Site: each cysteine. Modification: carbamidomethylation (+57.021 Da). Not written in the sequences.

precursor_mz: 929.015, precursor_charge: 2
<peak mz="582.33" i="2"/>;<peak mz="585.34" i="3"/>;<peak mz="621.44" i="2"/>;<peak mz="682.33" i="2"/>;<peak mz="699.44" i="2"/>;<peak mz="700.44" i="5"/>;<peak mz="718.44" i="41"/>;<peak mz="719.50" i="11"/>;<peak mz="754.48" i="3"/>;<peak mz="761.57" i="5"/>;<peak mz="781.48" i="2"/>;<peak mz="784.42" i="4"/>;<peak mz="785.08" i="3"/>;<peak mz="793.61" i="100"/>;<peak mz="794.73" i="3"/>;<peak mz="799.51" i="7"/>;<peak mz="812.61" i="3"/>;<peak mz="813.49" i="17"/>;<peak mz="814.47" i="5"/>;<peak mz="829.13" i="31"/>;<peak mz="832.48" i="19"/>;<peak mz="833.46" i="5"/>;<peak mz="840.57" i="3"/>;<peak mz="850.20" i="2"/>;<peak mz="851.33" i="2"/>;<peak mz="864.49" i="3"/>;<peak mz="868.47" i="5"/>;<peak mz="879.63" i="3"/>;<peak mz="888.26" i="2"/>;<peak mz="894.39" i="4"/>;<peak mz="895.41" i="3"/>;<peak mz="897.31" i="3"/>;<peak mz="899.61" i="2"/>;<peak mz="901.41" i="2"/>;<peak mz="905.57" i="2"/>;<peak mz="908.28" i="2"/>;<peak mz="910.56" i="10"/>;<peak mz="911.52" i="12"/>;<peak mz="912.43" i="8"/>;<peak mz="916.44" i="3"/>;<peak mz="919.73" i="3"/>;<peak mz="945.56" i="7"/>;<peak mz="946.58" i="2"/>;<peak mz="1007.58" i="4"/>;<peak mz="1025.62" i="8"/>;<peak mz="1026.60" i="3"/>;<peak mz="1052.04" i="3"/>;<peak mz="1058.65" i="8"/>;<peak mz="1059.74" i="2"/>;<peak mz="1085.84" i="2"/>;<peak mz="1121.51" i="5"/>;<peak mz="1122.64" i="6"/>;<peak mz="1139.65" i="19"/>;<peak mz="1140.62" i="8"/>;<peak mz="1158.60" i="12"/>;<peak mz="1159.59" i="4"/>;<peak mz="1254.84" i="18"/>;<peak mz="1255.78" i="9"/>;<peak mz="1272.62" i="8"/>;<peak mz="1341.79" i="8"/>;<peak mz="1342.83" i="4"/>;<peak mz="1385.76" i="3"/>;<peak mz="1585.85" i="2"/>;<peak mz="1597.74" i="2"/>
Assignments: 621.44 -> y5, 718.44 -> y6, 832.48 -> y7, 945.56 -> y8, 1058.65 -> y9, 1254.84 -> y11, 1341.79 -> y12, 1585.85 -> y14, 793.61 -> y14++, 829.13 -> y15++, 879.63 -> y16++, 799.51 -> b8, 1025.62 -> b10, 1139.65 -> b11, 585.34 -> b6-H2O, 682.33 -> b7-H2O, 781.48 -> b8-H2O, 1007.58 -> b10-H2O, 1122.64 -> b11-NH3, 719.50 -> y6 isotope, 833.46 -> y7 isotope, 946.58 -> y8 isotope, 1026.60 -> b10 isotope, 1059.74 -> y9 isotope, 1140.62 -> b11 isotope, 1255.78 -> y11 isotope, 1342.83 -> y12 isotope
Shortlist:
1. VTAPM[+15.9949]SPVLLNPPLTYK: 0.99
PTMs: oxidation on M5 | Molecular formula: C86H141N19O24S | Monoisotopic mass: 1856.0118 Da | Matched intensity: 67% | Source protein: CHRD domain-containing protein (CHLRE_12g533100v5, A0A2K3D4Y5) | Residues: 109-125 | Observed mass: 1856.015 Da

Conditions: The sample analysed here came from Chlamydomonas reinhardtii. The peptides come from proteins digested with trypsin. Peptide fragmentation: CID. Fragments were measured at unit resolution, so match them within 0.5 m/z.